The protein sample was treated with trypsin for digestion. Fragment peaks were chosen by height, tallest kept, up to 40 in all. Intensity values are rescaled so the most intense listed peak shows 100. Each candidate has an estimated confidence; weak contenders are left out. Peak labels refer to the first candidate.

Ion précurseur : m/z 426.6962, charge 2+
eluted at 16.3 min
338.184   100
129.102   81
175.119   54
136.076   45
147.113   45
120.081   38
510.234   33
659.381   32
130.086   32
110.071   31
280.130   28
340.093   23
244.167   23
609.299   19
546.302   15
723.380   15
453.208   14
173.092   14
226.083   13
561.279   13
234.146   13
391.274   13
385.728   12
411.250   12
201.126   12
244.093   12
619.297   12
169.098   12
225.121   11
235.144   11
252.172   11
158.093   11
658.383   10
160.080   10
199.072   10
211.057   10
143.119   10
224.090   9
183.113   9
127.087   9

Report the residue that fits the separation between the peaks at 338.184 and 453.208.
The distance between the peaks is 115.024, which fits the residue mass of aspartate (D), 115.027.

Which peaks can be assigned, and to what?
y1 +R at 175.12 | y2 +Y at 338.18 | y3 +D at 453.21 | y4 +G at 510.23 | y5 +V at 609.30 | b2 +EN at 244.09 | y1-NH3 at 158.09 | b2-H2O at 226.08 | imm Y at 136.08

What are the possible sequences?
#1 ENVGDYR | secure